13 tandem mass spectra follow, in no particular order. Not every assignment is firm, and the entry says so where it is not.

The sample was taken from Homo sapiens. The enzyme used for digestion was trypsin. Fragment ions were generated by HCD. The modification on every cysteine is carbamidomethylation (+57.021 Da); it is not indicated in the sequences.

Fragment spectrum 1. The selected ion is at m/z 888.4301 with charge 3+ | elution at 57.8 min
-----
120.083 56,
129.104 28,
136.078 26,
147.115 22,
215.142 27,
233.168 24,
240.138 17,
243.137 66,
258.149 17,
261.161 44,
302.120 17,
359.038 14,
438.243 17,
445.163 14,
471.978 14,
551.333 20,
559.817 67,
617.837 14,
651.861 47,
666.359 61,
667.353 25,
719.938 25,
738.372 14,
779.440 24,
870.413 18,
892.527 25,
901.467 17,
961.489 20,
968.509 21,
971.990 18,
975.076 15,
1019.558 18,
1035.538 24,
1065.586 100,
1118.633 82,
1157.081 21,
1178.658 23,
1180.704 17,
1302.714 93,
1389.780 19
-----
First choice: (+42.01)-CAVGSILSEGEESPSPELIDLYQK - good, 90%
Mods: acetylation on the N-terminus; Formula: C115H183N27O43S; Calculated monoisotopic mass: 2662.2684 Da; Explained intensity: 44%; Species: Homo sapiens
Fragment matches: 129.10: y1-H2O | 136.08: immonium Y | 147.12: y1 | 258.15: y2-NH3 | 438.24: y3 | 445.16: int EGEE | 551.33: y4 | 559.82: y9^2 | 651.86: y11^2 | 666.36: y5 | 779.44: y6 | 892.53: y7 | 1118.63: y9 | 1302.71: y11

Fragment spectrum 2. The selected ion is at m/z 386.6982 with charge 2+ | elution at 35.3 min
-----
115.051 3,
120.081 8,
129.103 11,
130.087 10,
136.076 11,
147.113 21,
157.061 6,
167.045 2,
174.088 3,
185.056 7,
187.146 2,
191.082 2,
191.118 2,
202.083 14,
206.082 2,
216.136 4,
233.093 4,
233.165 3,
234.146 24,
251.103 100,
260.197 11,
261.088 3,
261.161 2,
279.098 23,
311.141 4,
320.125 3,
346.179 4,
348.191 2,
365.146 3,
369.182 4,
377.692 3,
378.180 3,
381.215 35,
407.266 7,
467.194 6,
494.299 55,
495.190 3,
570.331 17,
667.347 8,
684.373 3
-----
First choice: DYIFSK - good, 95%
Mods: none; Formula: C37H53N7O11; Calculated monoisotopic mass: 771.3803 Da; Explained intensity: 72%; Species: Homo sapiens
Fragment matches: 120.08: immonium F | 129.10: y1-H2O | 130.09: y1-NH3 | 136.08: immonium Y | 147.11: y1 | 216.14: y2-H2O | 233.17: int IF-CO | 234.15: y2 | 251.10: a2 | 261.09: b2-H2O | 261.16: int IF | 279.10: b2 | 348.19: int IFS | 377.69: precursor-H2O^2 | 381.22: y3 | 494.30: y4

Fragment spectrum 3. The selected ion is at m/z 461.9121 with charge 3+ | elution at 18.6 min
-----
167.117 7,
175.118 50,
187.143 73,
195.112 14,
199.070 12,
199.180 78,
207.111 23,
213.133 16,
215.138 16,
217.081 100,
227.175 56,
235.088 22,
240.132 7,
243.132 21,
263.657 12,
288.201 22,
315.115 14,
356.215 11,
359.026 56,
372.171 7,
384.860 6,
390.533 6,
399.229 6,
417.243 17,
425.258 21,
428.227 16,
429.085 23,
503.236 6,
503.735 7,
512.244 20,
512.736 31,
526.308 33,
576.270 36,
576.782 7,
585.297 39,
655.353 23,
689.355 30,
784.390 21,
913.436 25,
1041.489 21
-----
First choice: TLKQEEETHIR - firm, 99%
Mods: none; Formula: C58H98N18O21; Calculated monoisotopic mass: 1382.7154 Da; Explained intensity: 45%; Species: Homo sapiens
Fragment matches: 175.12: y1 | 187.14: a2 | 213.13: y3^2 | 215.14: b2 | 263.66: y4^2 | 288.20: y2 | 390.53: y9^3 | 425.26: y3 | 428.23: y10^3 | 512.24: y8-H2O^2 | 512.74: y8-NH3^2 | 526.31: y4 | 576.78: y9-NH3^2 | 585.30: y9^2 | 655.35: y5 | 784.39: y6 | 913.44: y7 | 1041.49: y8

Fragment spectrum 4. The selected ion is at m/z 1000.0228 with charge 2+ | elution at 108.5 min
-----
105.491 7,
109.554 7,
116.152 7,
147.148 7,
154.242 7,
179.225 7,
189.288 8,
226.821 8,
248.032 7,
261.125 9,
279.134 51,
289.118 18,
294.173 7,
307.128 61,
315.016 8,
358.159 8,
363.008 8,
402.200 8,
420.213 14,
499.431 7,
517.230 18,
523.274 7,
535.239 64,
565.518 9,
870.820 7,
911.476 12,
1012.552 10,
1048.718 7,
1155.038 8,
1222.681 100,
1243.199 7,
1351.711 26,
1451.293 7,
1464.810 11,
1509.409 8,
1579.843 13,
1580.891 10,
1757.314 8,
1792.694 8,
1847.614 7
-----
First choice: (+42.01)-TYLDIEPITGFTLQFAK - good, 90%
Mods: acetylation on the N-terminus; Formula: C95H143N19O28; Calculated monoisotopic mass: 1998.0350 Da; Explained intensity: 66%; Species: Homo sapiens
Fragment matches: 279.13: a2 | 289.12: b2-H2O | 307.13: b2 | 358.16: int DIE | 402.20: b3-H2O | 420.21: b3 | 517.23: b4-H2O | 535.24: b4 | 1012.55: y9 | 1222.68: y11 | 1351.71: y12 | 1464.81: y13 | 1579.84: y14

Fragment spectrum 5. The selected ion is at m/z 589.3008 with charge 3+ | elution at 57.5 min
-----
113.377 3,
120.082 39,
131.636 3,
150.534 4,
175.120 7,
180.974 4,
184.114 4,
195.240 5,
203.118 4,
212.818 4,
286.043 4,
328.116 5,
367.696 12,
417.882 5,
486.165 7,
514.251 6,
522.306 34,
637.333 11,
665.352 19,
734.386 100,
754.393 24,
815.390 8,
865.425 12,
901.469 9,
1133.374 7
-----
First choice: HMSLLTAFMPDSFLR - good, 90%
Mods: none; Formula: C80H124N20O21S2; Calculated monoisotopic mass: 1764.8691 Da; Explained intensity: 78%; Species: Homo sapiens
Fragment matches: 120.08: immonium F | 175.12: y1 | 367.70: y6^2 | 522.31: y4 | 637.33: y5 | 665.35: b6-H2O | 734.39: y6 | 754.39: b7 | 865.43: y7 | 901.47: b8

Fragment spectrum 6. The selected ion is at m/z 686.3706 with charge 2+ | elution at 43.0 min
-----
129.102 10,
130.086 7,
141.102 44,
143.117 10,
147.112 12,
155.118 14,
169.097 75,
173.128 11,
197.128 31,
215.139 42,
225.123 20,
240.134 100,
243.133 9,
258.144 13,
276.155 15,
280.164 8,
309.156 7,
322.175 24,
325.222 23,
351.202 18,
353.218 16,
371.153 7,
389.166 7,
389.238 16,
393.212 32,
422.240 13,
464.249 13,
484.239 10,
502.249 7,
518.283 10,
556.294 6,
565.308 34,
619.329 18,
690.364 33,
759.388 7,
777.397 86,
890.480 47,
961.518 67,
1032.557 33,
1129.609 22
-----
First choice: (+42.01)-SLPAALSATEIEK - firm, 99%
Mods: acetylation on the N-terminus; Formula: C60H102N14O22; Calculated monoisotopic mass: 1370.7293 Da; Explained intensity: 83%; Species: Homo sapiens
Fragment matches: 129.10: y1-H2O | 130.09: y1-NH3 | 141.10: int PA-CO | 147.11: y1 | 169.10: int PA | 215.14: a2 | 225.12: b2-H2O | 240.13: int PAA | 243.13: b2 | 258.14: y2-H2O | 276.16: y2 | 322.18: b3-H2O | 353.22: int LPAA | 389.17: int SATE | 389.24: y3 | 393.21: b4-H2O | 464.25: b5-H2O | 518.28: y4 | 565.31: y11^2 | 619.33: y5 | 690.36: y6 | 759.39: y7-H2O | 777.40: y7 | 890.48: y8 | 961.52: y9 | 1032.56: y10 | 1129.61: y11

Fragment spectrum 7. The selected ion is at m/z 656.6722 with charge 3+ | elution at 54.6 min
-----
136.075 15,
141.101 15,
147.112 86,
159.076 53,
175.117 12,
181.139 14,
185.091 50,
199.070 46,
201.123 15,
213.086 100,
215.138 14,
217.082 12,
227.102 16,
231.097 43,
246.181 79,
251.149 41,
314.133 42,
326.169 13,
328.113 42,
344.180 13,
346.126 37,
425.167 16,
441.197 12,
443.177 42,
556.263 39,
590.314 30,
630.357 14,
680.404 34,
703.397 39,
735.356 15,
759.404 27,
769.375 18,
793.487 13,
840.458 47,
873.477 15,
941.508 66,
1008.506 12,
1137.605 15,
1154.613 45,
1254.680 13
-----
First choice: SAPDTELVNVTHLNTEVK selected as M+1 - good, 90%
Mods: none; Formula: C84H139N23O31; Calculated monoisotopic mass: 1966.0007 Da; Explained intensity: 54%; Species: Homo sapiens
Fragment matches: 147.11: y1 | 159.08: b2 | 246.18: y2 | 314.13: int PDT | 326.17: int TEL-H2O | 328.11: int DTE-H2O | 344.18: int TEL | 346.13: int DTE | 443.18: int PDTE | 556.26: int PDTEL | 590.31: y5 | 703.40: y6 | 840.46: y7 | 941.51: y8 | 1008.51: b10-H2O | 1154.61: y10

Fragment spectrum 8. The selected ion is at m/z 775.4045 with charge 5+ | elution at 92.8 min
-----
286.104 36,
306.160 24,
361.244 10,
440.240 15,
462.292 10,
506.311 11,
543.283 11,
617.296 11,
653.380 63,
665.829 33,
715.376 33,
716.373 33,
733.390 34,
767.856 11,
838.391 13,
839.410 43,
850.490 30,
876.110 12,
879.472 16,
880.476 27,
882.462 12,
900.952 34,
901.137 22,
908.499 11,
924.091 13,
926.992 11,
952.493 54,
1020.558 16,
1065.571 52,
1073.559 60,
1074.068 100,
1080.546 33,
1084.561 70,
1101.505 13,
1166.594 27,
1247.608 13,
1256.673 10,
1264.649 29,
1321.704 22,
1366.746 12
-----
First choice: QKTEFVVDNGLNPVWPAKPFHFQISNPEFAFLR - good, 90%
Mods: none; Formula: C184H266N46O47; Calculated monoisotopic mass: 3871.9838 Da; Explained intensity: 46%; Species: Homo sapiens
Fragment matches: 440.24: y7^2 | 506.31: y4 | 617.30: b5-NH3 | 653.38: y5 | 715.38: b6-H2O | 716.37: b6-NH3 | 733.39: b6 | 879.47: y7 | 1073.56: y18^2 | 1074.07: y18^2 13C | 1080.55: y9 | 1101.51: b10-NH3 | 1166.59: y19^2 | 1264.65: y21^2 | 1321.70: y11

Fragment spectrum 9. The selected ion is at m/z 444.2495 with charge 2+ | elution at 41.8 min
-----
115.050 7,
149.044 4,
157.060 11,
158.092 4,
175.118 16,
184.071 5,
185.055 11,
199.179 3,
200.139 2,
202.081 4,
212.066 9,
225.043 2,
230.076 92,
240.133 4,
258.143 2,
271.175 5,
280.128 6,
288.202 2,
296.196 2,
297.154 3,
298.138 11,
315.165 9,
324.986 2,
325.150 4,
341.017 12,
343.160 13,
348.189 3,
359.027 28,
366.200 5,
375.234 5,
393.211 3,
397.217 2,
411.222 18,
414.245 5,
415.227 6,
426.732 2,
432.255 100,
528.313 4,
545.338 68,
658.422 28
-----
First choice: N(+0.98)NLLGSLR - tentative, 50%; alternatively NN(+0.98)LLGSLR - tentative, 50%
The site of the modification is ambiguous.
Species: Homo sapiens
Fragment matches under the best match: 158.09: y1-NH3 | 175.12: y1 | 202.08: a2 | 212.07: b2-H2O | 230.08: b2 | 240.13: int LGS-H2O | 258.14: int LGS | 271.18: y2-NH3 | 288.20: y2 | 315.17: a3 | 325.15: b3-H2O | 343.16: b3 | 375.23: y3 | 414.25: y4-H2O | 415.23: y4-NH3 | 432.26: y4 | 528.31: y5-NH3 | 545.34: y5 | 658.42: y6

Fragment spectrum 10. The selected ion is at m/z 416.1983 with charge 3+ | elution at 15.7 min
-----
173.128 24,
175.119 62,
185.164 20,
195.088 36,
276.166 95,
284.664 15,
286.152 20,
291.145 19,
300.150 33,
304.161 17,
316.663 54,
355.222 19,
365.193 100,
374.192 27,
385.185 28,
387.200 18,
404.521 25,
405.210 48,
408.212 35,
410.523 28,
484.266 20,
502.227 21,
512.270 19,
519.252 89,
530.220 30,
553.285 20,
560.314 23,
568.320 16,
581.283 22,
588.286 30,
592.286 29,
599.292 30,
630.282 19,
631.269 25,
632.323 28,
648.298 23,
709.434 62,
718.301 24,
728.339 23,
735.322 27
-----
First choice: (+42.01)-KGHFSENETR - firm, 99%
Mods: acetylation on the N-terminus; Formula: C52H79N17O19; Calculated monoisotopic mass: 1245.5738 Da; Explained intensity: 57%; Species: Homo sapiens
Fragment matches: 175.12: y1 | 195.09: int GH | 276.17: y2 | 291.15: b5-H2O^2 | 300.15: b5^2 | 365.19: b3 | 387.20: y3-H2O | 405.21: y3 | 410.52: precursor-NH3^3 | 502.23: y4-NH3 | 519.25: y4 | 581.28: b5-H2O | 599.29: b5 | 630.28: y5-H2O | 631.27: y5-NH3 | 648.30: y5 | 718.30: y6-NH3 | 728.34: b6 | 735.32: y6

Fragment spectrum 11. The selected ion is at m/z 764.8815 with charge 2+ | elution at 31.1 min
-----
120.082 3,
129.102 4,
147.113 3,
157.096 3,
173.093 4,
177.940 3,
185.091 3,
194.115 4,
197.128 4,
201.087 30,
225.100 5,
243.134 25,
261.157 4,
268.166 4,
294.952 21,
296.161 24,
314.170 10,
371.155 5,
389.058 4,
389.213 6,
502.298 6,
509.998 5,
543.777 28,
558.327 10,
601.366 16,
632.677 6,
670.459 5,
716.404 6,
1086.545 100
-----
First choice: EALEPSGEN(+0.98)VIQNK - firm, 99%
Mods: deamidation on N9; Formula: C64H105N17O26; Calculated monoisotopic mass: 1527.7417 Da; Explained intensity: 79%; Species: Homo sapiens
Fragment matches: 129.10: y1-H2O | 147.11: y1 | 157.10: int PS-CO | 173.09: a2 | 185.09: int PS | 201.09: b2 | 243.13: int LE | 261.16: y2 | 296.16: b3-H2O | 314.17: b3 | 371.16: int EPSG | 389.21: y3 | 502.30: y4 | 543.78: y10^2 | 601.37: y5 | 716.40: y6 | 1086.55: y10

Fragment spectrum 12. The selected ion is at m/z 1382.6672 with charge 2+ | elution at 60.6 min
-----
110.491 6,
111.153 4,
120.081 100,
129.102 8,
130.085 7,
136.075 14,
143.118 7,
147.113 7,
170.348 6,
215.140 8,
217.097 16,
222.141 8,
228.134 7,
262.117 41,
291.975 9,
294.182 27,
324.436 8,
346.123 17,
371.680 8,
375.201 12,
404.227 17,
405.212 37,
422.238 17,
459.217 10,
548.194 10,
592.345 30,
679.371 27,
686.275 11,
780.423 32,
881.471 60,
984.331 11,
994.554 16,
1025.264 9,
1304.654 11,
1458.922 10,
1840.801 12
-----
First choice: FNLTEDMYAQDSIELLTTSGIQFK - good, 90%
Mods: none; Formula: C123H190N28O42S; Calculated monoisotopic mass: 2763.3313 Da; Explained intensity: 78%; Species: Homo sapiens
Fragment matches: 120.08: immonium F | 129.10: y1-H2O | 130.09: y1-NH3 | 136.08: immonium Y | 147.11: y1 | 215.14: int LT | 228.13: int NL | 262.12: b2 | 294.18: y2 | 346.12: int TED | 375.20: b3 | 404.23: y3-H2O | 405.21: y3-NH3 | 422.24: y3 | 459.22: b4-NH3 | 592.35: y5 | 679.37: y6 | 780.42: y7 | 881.47: y8 | 994.55: y9

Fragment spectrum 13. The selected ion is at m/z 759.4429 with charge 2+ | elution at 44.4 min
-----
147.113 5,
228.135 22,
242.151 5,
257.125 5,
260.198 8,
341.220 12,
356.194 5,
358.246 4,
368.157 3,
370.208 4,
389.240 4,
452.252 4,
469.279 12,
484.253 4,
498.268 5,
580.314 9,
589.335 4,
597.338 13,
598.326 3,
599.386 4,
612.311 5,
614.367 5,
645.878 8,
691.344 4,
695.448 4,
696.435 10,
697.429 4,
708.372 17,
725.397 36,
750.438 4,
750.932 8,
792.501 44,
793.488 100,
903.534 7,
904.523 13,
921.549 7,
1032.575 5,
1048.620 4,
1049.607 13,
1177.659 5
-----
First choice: INLQQQPPPLQ(+0.98)IK - firm, 99%
Mods: deamidation on Q11; Formula: C69H116N18O20; Calculated monoisotopic mass: 1516.8613 Da; Explained intensity: 79%; Species: Homo sapiens
Fragment matches: 147.11: y1 | 228.14: b2 | 242.15: int LQ | 257.13: int QQ | 260.20: y2 | 341.22: b3 | 356.19: int NLQ | 370.21: int LQQ | 389.24: y3 | 452.25: b4-NH3 | 469.28: b4 | 484.25: int NLQQ | 498.27: int LQQQ | 580.31: b5-NH3 | 589.34: y10^2 | 597.34: b5 | 645.88: y11^2 | 696.44: y6 | 708.37: b6-NH3 | 725.40: b6 | 750.44: precursor-H2O^2 | 750.93: precursor-NH3^2 | 793.49: y7 | 904.52: y8-NH3 | 921.55: y8 | 1032.58: y9-NH3 | 1049.61: y9 | 1177.66: y10